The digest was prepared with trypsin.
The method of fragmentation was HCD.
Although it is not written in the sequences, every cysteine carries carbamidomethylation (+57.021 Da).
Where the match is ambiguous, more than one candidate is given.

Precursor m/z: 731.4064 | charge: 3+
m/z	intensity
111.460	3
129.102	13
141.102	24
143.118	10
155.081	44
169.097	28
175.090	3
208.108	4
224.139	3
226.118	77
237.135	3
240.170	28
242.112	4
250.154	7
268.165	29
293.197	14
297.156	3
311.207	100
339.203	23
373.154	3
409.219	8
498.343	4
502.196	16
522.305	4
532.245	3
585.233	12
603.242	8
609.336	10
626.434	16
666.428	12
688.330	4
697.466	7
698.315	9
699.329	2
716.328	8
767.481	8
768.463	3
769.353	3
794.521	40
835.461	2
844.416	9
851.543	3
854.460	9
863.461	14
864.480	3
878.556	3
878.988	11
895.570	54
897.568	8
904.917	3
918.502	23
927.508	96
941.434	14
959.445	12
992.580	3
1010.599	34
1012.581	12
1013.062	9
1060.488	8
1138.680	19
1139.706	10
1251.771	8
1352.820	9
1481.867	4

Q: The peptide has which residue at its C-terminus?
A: Lysine, K.

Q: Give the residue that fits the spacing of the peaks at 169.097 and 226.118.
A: Observed 57.021, residue mass 57.021, matched to glycine (G).

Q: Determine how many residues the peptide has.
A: It has 21 residues.

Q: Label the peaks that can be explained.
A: y5 (626.434), y6 (697.466), y7 (794.521), y8 (895.570), y9 (1010.599), y10 (1138.680), y11 (1251.771), y12 (1352.820), y13 (1481.867), y15++ (835.461), y16++ (878.988), y17++ (927.508), b2 (169.097), b3 (226.118), b4 (339.203), b10 (941.434), y1-H2O (129.102), y8-NH3 (878.556), y9-H2O (992.580), y17-H2O++ (918.502), b3-H2O (208.108), a2 (141.102), a4 (311.207), int. PG (155.081), int. PSG (242.112), int. PGI (268.165), int. PSGM (373.154), int. PSGME (502.196), int. PSGMET (603.242)

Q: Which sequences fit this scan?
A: APGIPSGMETLKDTPAPRLLK
Certainty: almost certain, 99%